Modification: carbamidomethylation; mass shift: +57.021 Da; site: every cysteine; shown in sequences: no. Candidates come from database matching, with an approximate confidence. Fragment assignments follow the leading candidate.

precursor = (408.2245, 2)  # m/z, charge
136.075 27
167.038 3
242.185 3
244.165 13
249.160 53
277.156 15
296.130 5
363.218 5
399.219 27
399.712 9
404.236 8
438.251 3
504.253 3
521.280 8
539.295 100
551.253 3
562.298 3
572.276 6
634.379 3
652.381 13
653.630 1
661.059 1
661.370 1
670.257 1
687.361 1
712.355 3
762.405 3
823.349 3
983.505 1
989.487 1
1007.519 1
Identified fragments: y2 at 244.17; y4 at 438.25; y5 at 539.30; y6 at 652.38; b2 at 277.16; b5 at 572.28; y3-H2O at 363.22; y5-H2O at 521.28; y6-H2O at 634.38; a2 at 249.16; parent-H2O 2+ at 399.22; parent-NH3 2+ at 399.71; immonium Y at 136.08
Peptide: YLTGHPK (98%)
Mods: none
Calculated monoisotopic mass: 814.4337 Da
Mass error: +0.9 ppm
Bonds covered: 4 of 6

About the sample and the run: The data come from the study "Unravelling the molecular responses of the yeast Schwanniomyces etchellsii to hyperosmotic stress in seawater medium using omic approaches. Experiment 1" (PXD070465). Sample details: organism: Schwanniomyces etchellsii; strain: CECT 11406; material: yeast cells. Digestion of the proteins employed trypsin. The mass spectrometer used for acquisition was TripleTOF 6600+.